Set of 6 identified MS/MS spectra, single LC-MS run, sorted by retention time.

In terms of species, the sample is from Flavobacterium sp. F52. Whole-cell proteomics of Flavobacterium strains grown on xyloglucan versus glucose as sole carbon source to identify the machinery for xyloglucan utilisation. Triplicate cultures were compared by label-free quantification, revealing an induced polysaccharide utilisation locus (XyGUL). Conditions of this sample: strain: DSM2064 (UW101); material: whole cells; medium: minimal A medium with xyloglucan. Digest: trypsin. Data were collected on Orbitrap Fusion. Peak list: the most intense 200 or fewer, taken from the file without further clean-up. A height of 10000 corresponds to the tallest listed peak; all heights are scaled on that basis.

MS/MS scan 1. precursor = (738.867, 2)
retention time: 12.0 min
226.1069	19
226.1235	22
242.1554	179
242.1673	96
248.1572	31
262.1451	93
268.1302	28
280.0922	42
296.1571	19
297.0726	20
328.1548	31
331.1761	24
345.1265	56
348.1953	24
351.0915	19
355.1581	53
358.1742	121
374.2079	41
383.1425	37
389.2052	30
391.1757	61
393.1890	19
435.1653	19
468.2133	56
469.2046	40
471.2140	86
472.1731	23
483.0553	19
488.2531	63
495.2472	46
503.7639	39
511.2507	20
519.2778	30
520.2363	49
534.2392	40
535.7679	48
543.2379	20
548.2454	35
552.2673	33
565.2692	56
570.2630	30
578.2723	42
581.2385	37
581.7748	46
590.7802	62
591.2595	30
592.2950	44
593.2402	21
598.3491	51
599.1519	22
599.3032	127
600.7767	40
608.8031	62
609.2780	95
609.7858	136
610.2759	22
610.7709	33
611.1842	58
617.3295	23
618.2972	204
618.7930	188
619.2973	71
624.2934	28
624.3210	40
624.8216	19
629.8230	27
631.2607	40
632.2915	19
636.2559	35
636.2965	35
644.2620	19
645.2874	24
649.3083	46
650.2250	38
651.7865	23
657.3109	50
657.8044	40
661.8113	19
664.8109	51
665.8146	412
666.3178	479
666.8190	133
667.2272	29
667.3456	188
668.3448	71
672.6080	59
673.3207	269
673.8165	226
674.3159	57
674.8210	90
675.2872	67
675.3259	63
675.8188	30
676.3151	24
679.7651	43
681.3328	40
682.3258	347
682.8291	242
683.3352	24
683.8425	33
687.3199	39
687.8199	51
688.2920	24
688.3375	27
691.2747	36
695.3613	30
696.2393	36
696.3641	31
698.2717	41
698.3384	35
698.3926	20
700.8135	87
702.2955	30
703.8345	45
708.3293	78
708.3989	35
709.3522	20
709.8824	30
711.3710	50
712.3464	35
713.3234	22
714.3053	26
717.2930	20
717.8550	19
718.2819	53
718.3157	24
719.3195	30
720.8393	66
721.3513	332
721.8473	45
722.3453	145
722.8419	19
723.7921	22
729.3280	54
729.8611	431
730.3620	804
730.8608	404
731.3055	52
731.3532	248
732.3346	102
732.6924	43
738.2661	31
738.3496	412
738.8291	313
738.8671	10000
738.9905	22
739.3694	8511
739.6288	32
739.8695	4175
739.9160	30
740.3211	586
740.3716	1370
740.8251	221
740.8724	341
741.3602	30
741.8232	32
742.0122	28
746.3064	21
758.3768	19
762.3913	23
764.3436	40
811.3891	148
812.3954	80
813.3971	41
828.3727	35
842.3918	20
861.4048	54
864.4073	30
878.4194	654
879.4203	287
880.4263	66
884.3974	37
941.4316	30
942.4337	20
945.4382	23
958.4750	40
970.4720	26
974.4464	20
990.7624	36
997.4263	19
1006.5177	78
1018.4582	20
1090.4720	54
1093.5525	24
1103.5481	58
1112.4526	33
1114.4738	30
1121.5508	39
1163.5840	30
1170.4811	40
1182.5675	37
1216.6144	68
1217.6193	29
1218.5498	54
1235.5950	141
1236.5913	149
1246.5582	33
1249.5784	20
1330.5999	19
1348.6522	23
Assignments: 391.1757 = y3 +EDK | 519.2778 = y4 +K | 878.4194 = y7 +PDF | 1006.5177 = y8 +K | 503.7639 = y8 2+ | 1121.5508 = y9 +D | 1235.5950 = y10 +N | 618.2972 = y10 2+ | 682.3258 = y11 2+ +Q | 471.2140 = b4 | 599.3032 = b5 +K | 696.3641 = b6 +P | 811.3891 = b7 +D | 958.4750 = b8 +F | 1330.5999 = b11 +KED | 665.8146 = b11 2+ | 649.3083 = y5-NH3 | 764.3436 = y6-NH3 | 861.4048 = y7-NH3 | 495.2472 = y8-NH3 2+ | 1103.5481 = y9-H2O | 552.2673 = y9-H2O 2+ | 1218.5498 = y10-NH3 | 609.7858 = y10-NH3 2+ | 673.3207 = y11-H2O 2+ | 941.4316 = b8-NH3 | 657.3109 = b11-NH3 2+ | 729.8611 = precursor-H2O 2+ | 730.3620 = precursor-NH3 2+ | 738.8671 = precursor 2+ | 520.2363 = int. DFKE | 618.7930 = y10 2+ iso1 | 619.2973 = y10 2+ iso2 | 666.3178 = b11 2+ iso1 | 666.8190 = b11 2+ iso2 | 673.8165 = y11-H2O 2+ iso1 | 674.3159 = y11-H2O 2+ iso2 | 674.8210 = y11-H2O 2+ iso3 | 682.8291 = y11 2+ iso1 | 683.3352 = y11 2+ iso2 | 683.8425 = y11 2+ iso3 | 730.8608 = precursor-NH3 2+ iso1 | 739.3694 = precursor 2+ iso1 | 739.8695 = precursor 2+ iso2 | 740.3716 = precursor 2+ iso3 | 812.3954 = b7 iso1 | 813.3971 = b7 iso2 | 879.4203 = y7 iso1 | 880.4263 = y7 iso2 | 942.4337 = b8-NH3 iso1 | 1236.5913 = y10 iso1
Likeliest peptide: IQNDKPDFKEDK
Conf.: 99%
Competing matches: none in contention
Explained intensity: 79%
Cleavages seen: 10 of 11
Residues the ladder does not order: E10-D11

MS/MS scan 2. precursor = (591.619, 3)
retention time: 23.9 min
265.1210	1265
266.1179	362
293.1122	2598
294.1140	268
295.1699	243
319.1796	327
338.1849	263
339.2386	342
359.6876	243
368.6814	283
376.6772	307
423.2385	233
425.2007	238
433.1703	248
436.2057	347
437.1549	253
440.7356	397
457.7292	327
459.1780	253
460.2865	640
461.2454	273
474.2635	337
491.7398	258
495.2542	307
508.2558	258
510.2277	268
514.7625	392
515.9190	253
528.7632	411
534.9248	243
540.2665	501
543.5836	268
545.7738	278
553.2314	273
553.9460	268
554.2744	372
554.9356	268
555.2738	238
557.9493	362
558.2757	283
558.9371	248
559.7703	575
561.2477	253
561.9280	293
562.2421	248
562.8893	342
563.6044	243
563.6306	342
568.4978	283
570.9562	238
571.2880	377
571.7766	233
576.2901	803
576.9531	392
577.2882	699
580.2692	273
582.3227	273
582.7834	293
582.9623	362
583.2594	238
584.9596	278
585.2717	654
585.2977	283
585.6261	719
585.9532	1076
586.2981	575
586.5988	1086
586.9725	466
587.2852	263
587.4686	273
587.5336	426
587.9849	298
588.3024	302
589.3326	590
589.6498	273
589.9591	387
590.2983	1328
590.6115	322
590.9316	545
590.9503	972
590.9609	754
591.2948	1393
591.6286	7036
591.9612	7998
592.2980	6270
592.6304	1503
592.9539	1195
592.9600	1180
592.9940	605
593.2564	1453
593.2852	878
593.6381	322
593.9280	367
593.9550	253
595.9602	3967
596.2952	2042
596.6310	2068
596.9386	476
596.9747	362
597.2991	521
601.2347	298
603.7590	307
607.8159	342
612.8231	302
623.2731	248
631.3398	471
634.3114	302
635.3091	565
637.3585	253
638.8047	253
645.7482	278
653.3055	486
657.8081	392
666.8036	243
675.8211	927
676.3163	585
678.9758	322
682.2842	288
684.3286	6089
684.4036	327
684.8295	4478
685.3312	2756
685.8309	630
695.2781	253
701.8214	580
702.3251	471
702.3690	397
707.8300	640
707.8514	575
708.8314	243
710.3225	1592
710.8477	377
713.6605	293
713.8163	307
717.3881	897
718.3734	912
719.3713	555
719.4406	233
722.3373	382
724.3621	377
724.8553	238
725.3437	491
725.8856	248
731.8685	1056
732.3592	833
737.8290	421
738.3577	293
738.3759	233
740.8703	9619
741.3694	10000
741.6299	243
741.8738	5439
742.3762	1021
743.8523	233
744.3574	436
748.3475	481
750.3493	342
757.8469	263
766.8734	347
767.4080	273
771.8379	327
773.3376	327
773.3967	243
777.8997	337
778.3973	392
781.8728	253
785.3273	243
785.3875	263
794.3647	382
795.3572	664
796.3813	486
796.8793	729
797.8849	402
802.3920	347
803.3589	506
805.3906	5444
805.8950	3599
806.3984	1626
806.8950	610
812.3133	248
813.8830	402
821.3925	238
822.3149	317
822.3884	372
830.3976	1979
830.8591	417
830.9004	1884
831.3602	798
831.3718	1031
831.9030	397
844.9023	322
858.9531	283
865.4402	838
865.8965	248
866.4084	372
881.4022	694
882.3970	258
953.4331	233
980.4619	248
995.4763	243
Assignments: 460.2865 = y4 | 589.3326 = y5 +E | 295.1699 = y5 2+ | 717.3881 = y6 +Q | 995.4763 = y8 +DY | 576.2901 = y9 2+ +R | 684.3286 = y11 2+ +TD | 740.8703 = y12 2+ +I | 805.3906 = y13 2+ +E | 293.1122 = b2 +YE | 675.8211 = y11-NH3 2+ | 731.8685 = y12-H2O 2+ | 732.3592 = y12-NH3 2+ | 796.3813 = y13-H2O 2+ | 796.8793 = y13-NH3 2+ | 265.1210 = a2 | 294.1140 = b2 iso1 | 684.8295 = y11 2+ iso1 | 685.3312 = y11 2+ iso2 | 685.8309 = y11 2+ iso3 | 741.3694 = y12 2+ iso1 | 741.8738 = y12 2+ iso2 | 742.3762 = y12 2+ iso3 | 805.8950 = y13 2+ iso1 | 806.3984 = y13 2+ iso2 | 806.8950 = y13 2+ iso3
Likeliest peptide: YEITDRDYQETALR
Conf.: 99%
Competing matches: none in contention
Explained intensity: 38%
Cleavages seen: 8 of 13
Residues the ladder does not order: T4-D5, D7-Y8, T11-R14

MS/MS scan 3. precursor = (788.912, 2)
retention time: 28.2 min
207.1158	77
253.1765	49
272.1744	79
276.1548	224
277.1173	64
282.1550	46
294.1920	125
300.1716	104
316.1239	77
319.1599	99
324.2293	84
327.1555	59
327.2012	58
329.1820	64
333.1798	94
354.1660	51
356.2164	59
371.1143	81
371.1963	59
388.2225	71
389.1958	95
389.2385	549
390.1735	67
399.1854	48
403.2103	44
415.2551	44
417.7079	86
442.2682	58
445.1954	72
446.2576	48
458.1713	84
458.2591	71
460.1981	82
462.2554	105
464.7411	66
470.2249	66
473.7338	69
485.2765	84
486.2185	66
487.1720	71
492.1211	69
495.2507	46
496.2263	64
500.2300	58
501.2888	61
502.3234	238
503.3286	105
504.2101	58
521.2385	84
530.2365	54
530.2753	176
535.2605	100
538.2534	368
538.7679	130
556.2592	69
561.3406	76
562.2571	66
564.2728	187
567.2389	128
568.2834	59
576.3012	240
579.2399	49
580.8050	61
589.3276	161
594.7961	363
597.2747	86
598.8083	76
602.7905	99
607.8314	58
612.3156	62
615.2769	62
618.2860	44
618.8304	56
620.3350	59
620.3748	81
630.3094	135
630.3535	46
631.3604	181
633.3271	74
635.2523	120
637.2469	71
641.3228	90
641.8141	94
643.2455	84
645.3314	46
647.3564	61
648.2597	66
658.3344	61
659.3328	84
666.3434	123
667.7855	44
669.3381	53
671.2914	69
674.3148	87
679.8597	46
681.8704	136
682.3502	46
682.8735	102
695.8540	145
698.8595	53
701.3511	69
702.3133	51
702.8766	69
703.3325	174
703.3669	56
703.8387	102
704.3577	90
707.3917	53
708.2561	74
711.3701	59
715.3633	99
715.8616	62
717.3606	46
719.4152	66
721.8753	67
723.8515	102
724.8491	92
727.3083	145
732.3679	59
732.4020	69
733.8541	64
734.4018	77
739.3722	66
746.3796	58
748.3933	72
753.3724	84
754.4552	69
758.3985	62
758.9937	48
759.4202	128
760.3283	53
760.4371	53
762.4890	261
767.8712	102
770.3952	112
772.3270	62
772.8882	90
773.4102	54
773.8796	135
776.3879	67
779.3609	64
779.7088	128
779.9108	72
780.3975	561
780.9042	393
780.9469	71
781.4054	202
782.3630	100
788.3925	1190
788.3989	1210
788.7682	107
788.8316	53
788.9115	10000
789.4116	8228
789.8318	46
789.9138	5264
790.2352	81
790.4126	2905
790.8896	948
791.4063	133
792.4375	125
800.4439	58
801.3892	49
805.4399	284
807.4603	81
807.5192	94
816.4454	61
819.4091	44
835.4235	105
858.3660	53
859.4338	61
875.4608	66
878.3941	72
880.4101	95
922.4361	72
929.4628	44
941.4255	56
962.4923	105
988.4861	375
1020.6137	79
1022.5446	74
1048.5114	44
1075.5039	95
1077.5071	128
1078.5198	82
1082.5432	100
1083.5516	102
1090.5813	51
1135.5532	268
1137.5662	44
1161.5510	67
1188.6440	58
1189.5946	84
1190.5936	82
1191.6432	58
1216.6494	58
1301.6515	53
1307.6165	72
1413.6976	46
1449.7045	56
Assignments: 276.1548 = y2 +EK | 389.2385 = y3 +L | 502.3234 = y4 +I | 631.3604 = y5 +E | 759.4202 = y6 +Q | 988.4861 = y8 +ND | 1135.5532 = y9 +F | 568.2834 = y9 2+ | 329.1820 = b3 +KAE | 442.2682 = b4 +L | 589.3276 = b5 +F | 703.3669 = b6 +N | 473.7338 = b8 2+ +DQ | 1075.5039 = b9 +E | 538.2534 = b9 2+ | 594.7961 = b10 2+ +I | 1301.6515 = b11 +L | 801.3892 = b7-NH3 | 1413.6976 = b12-NH3 | 561.3406 = a5 | 779.9108 = precursor-H2O 2+ | 780.3975 = precursor-NH3 2+ | 788.9115 = precursor 2+ | 356.2164 = int. EIL | 486.2185 = int. DQEI | 503.3286 = y4 iso1 | 780.9042 = precursor-NH3 2+ iso1 | 781.4054 = precursor-NH3 2+ iso2 | 789.4116 = precursor 2+ iso1 | 789.9138 = precursor 2+ iso2 | 790.4126 = precursor 2+ iso3
Likeliest peptide: KAELFNDQEILEK
Conf.: 99%
Competing matches: none in contention
Explained intensity: 65%
Cleavages seen: 9 of 12
Residues the ladder does not order: K1-E3, E12-K13

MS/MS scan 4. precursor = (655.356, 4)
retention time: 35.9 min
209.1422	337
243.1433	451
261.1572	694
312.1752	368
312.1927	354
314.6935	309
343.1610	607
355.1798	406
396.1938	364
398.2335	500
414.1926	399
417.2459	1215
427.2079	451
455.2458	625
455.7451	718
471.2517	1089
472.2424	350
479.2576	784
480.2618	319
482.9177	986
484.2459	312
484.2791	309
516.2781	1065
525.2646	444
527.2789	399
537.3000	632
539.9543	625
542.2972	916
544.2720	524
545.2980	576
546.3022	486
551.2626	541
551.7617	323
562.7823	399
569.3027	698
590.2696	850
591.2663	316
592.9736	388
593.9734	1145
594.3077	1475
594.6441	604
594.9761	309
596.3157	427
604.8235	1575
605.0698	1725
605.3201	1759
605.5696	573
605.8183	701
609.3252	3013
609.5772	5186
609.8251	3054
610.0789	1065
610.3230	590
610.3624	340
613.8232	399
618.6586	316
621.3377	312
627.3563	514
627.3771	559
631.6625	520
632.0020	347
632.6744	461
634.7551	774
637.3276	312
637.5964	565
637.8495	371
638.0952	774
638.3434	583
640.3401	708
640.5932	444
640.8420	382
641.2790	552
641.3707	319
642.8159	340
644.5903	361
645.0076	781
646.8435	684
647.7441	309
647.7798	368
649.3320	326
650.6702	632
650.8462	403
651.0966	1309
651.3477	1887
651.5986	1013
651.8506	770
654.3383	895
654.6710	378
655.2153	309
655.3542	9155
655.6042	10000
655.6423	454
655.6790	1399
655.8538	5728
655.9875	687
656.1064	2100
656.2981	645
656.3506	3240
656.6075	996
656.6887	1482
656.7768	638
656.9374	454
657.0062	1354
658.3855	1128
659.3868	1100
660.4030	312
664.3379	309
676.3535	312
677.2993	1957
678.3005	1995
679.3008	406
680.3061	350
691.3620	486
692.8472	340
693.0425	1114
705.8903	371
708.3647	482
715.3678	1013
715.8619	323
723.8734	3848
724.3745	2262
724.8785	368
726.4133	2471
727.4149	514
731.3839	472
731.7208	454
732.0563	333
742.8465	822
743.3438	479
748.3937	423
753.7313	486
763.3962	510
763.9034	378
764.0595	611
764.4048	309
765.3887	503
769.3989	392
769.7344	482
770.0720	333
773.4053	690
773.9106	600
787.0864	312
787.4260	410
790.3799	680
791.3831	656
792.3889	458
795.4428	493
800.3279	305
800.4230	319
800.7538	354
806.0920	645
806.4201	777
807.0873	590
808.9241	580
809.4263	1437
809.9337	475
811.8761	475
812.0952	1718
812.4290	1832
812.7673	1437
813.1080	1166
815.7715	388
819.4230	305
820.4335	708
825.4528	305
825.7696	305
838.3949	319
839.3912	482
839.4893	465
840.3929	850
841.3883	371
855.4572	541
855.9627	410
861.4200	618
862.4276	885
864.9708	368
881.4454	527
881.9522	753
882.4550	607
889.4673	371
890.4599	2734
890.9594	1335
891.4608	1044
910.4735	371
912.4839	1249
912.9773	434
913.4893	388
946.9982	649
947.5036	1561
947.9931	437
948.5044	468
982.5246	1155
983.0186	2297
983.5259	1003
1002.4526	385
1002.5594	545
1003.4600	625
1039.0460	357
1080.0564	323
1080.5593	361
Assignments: 261.1572 = y2 +NK | 417.2459 = y4 +GV | 545.2980 = y5 +Q | 658.3855 = y6 +L | 795.4428 = y7 +H | 455.2458 = y8 2+ +N | 569.3027 = y10 2+ +LD | 604.8235 = y11 2+ +A | 723.8734 = y13 2+ +HT | 482.9177 = y13 3+ | 773.4053 = y14 2+ +V | 808.9241 = y15 2+ +A | 890.4599 = y16 2+ +Y | 593.9734 = y16 3+ | 946.9982 = y17 2+ +I | 631.6625 = y17 3+ | 982.5246 = y18 2+ +A | 1039.0460 = y19 2+ +I | 693.0425 = y19 3+ | 731.3839 = y20 3+ +D | 769.3989 = y21 3+ +N | 812.0952 = y22 3+ +K | 609.3252 = y22 4+ | 637.5964 = y23 4+ +I | 542.2972 = b5 | 726.4133 = b7 +IA | 839.4893 = b8 +I | 1002.5594 = b9 +Y | 537.3000 = b10 2+ +A | 705.8903 = b13 2+ +VHT | 855.4572 = b16 2+ +ALD | 912.4839 = b17 2+ +N | 753.7313 = b21 3+ | 243.1433 = y2-H2O | 715.3678 = y13-NH3 2+ | 800.4230 = y15-NH3 2+ | 881.4454 = y16-H2O 2+ | 881.9522 = y16-NH3 2+ | 525.2646 = b5-NH3 | 638.3434 = b6-NH3 | 646.8435 = b12-NH3 2+ | 650.8462 = precursor-H2O 4+ | 651.0966 = precursor-NH3 4+ | 655.3542 = precursor 4+ | 343.1610 = int. NDI | 471.2517 = int. IKND | 455.7451 = y8 2+ iso1 | 594.3077 = y16 3+ iso1 | 594.6441 = y16 3+ iso2 | 594.9761 = y16 3+ iso3 | 605.3201 = y11 2+ iso1 | 605.8183 = y11 2+ iso2 | 609.5772 = y22 4+ iso1 | 609.8251 = y22 4+ iso2 | 610.0789 = y22 4+ iso3 | 632.0020 = y17 3+ iso1 | 637.8495 = y23 4+ iso1 | 638.0952 = y23 4+ iso2 | 651.3477 = precursor-NH3 4+ iso1 | 651.5986 = precursor-NH3 4+ iso2 | 651.8506 = precursor-NH3 4+ iso3 | 655.6042 = precursor 4+ iso1 | 655.8538 = precursor 4+ iso2 | 656.1064 = precursor 4+ iso3 | 724.3745 = y13 2+ iso1 | 724.8785 = y13 2+ iso2 | 727.4149 = b7 iso1 | 731.7208 = y20 3+ iso1 | 732.0563 = y20 3+ iso2 | 769.7344 = y21 3+ iso1 | 770.0720 = y21 3+ iso2 | 773.9106 = y14 2+ iso1 | 812.4290 = y22 3+ iso1 | 812.7673 = y22 3+ iso2 | 813.1080 = y22 3+ iso3 | 855.9627 = b16 2+ iso1 | 882.4550 = y16-NH3 2+ iso1 | 890.9594 = y16 2+ iso1 | 891.4608 = y16 2+ iso2 | 912.9773 = b17 2+ iso1 | 983.0186 = y18 2+ iso1 | 983.5259 = y18 2+ iso2
Likeliest peptide: AIKNDIAIYAVHTALDNHLQGVNK
Conf.: 99%
Competing matches: none in contention
Explained intensity: 61%
Cleavages seen: 20 of 23
Residues the ladder does not order: H12-T13, L15-D16, N23-K24
Likely co-fragmented peptide: VEIHPMMYVALSYDHR (3+), giving 312.1752 = y2 | 479.2576 = b4 | 590.2696 = y4 | 677.2993 = y5 | 790.3799 = y6 | 838.3949 = b7 | 861.4200 = y7

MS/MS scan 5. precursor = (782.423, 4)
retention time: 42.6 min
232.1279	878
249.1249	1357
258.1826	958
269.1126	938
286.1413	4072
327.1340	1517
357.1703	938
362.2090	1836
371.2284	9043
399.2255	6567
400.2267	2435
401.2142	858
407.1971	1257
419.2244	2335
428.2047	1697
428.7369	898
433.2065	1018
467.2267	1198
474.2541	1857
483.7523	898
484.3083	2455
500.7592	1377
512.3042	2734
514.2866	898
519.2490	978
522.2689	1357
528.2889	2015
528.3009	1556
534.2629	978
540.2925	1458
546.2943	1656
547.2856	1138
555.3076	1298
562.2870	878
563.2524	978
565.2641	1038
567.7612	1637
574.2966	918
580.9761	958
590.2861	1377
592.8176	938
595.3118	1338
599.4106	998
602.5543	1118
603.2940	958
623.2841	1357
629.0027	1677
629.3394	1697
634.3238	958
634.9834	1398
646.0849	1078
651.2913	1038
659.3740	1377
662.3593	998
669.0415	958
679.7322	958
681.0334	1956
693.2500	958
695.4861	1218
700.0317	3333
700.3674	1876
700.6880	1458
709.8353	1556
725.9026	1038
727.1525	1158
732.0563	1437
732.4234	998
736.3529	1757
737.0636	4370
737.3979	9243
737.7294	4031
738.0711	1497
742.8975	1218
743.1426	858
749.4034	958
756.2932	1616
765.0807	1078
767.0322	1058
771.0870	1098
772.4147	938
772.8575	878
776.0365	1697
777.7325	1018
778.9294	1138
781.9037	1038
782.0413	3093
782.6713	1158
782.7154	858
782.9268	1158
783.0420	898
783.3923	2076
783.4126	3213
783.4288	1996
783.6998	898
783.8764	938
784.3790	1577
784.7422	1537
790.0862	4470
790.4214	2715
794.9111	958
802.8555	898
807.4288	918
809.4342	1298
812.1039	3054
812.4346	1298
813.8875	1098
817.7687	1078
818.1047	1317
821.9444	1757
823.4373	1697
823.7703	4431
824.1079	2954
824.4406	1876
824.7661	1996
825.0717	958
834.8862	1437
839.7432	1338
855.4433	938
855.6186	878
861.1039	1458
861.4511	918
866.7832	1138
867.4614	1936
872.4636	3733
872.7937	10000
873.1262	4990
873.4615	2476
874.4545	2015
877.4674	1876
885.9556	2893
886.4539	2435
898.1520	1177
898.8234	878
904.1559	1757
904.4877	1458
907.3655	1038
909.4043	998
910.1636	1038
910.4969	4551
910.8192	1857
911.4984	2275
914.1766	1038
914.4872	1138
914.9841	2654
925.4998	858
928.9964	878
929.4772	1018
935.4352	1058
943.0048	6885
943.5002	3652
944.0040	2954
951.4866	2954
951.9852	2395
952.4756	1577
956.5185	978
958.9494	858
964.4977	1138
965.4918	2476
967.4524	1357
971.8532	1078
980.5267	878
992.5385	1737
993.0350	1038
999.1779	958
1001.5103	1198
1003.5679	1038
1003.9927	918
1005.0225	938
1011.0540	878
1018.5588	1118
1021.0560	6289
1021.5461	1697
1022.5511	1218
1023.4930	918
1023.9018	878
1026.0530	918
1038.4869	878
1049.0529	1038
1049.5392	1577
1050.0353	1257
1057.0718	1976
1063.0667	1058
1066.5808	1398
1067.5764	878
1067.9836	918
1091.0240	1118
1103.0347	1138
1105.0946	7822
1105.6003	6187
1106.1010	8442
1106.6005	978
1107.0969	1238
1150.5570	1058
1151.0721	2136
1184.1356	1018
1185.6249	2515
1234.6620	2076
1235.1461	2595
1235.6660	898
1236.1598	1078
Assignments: 965.4918 = y8 | 914.4872 = y16 2+ | 943.0048 = y17 2+ +G | 629.0027 = y17 3+ | 992.5385 = y18 2+ +V | 1021.0560 = y19 2+ +G | 681.0334 = y19 3+ | 1105.0946 = y21 2+ +PA | 737.0636 = y21 3+ | 1184.1356 = y23 2+ +GT | 1234.6620 = y24 2+ +T | 823.4373 = y24 3+ | 872.4636 = y25 3+ +F | 910.1636 = y26 3+ +I | 286.1413 = b3 +IGD | 399.2255 = b4 +I | 512.3042 = b5 +I | 659.3740 = b6 +F | 258.1826 = y2-NH3 | 474.2541 = y8-H2O 2+ | 807.4288 = y14-H2O 2+ | 371.2284 = a4 | 484.3083 = a5 | 362.2090 = int. IFT | 400.2267 = b4 iso1 | 629.3394 = y17 3+ iso1 | 737.3979 = y21 3+ iso1 | 737.7294 = y21 3+ iso2 | 823.7703 = y24 3+ iso1 | 824.1079 = y24 3+ iso2 | 824.4406 = y24 3+ iso3 | 872.7937 = y25 3+ iso1 | 873.1262 = y25 3+ iso2 | 873.4615 = y25 3+ iso3 | 943.5002 = y17 2+ iso1 | 944.0040 = y17 2+ iso2 | 993.0350 = y18 2+ iso1 | 1105.6003 = y21 2+ iso1 | 1106.1010 = y21 2+ iso2 | 1106.6005 = y21 2+ iso3
Likeliest peptide: IGDIIFTGTPAGVGPVKPNDVLEGFLEDKK
Conf.: 90%
Competing matches: none in contention
Explained intensity: 39%
Cleavages seen: 11 of 29
Residues the ladder does not order: I1-D3, G8-T9, P10-A11, P15-L22, E23-K30

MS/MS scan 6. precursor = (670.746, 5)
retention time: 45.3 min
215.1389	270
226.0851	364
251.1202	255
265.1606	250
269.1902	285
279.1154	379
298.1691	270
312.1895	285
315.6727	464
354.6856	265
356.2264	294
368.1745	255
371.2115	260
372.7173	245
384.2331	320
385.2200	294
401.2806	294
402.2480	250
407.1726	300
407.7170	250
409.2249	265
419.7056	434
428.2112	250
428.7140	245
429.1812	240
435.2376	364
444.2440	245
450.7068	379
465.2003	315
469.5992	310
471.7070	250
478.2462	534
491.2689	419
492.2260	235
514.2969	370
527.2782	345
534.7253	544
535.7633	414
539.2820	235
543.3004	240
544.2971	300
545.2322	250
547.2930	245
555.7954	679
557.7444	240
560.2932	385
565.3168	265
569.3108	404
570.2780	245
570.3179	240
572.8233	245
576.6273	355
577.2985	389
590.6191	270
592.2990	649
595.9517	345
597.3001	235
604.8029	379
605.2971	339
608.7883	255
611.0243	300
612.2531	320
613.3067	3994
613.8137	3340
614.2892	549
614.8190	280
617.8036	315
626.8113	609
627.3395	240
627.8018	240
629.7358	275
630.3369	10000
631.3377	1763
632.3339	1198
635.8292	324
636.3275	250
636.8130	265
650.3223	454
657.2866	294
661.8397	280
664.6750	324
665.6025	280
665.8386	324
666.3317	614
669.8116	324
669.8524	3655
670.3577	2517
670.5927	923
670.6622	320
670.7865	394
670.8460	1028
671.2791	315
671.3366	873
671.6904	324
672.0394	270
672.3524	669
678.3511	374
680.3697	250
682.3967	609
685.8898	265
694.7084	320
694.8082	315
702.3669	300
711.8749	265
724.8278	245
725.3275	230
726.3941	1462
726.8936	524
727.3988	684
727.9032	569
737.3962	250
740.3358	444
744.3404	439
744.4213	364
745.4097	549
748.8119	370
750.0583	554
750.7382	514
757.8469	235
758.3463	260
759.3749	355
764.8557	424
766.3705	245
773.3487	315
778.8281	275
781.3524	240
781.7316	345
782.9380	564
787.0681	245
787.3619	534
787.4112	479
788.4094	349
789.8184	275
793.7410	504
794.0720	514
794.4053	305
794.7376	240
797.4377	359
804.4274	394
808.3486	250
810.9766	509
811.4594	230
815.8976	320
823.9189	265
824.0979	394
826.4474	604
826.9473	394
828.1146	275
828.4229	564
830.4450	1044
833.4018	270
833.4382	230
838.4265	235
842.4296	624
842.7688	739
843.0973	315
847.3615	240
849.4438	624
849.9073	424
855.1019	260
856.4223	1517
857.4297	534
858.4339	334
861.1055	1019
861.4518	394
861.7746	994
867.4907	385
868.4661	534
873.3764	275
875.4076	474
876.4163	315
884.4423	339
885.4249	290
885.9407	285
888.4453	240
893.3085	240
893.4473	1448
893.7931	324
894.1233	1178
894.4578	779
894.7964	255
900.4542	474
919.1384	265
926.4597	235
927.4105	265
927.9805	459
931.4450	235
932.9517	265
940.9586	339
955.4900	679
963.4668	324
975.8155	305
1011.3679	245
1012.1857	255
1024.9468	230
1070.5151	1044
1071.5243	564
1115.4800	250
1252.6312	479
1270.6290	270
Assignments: 569.3108 = y4 | 682.3967 = y5 +I | 797.4377 = y6 +D | 868.4661 = y7 +A | 491.2689 = y8 2+ +I | 555.7954 = y9 2+ +E | 613.3067 = y10 2+ +D | 726.3941 = y12 2+ +LI | 782.9380 = y13 2+ +I | 826.4474 = y14 2+ +S | 750.0583 = y20 3+ | 861.1055 = y23 3+ +GFE | 893.4473 = y24 3+ +P | 1012.1857 = y27 3+ +IDQ | 215.1389 = b2 +LT | 544.2971 = b5 +TID | 672.3524 = b6 +Q | 764.8557 = b14 2+ | 849.9073 = b16 2+ +AV | 547.2930 = y9-NH3 2+ | 604.8029 = y10-NH3 2+ | 298.1691 = b3-H2O | 955.4900 = b9-H2O | 940.9586 = b18-H2O 2+ | 570.3179 = y4 iso1 | 613.8137 = y10 2+ iso1 | 726.8936 = y12 2+ iso1 | 727.3988 = y12 2+ iso2 | 727.9032 = y12 2+ iso3 | 826.9473 = y14 2+ iso1
Likeliest peptide: LTTIDQPGFEMGHTAVSILIDEIADIKEHR
Conf.: 99%
Competing matches: none in contention
Explained intensity: 22%
Cleavages seen: 17 of 29
Residues the ladder does not order: L1-T2, I4-D5, G8-E10, M11-T14, A15-V16, K27-R30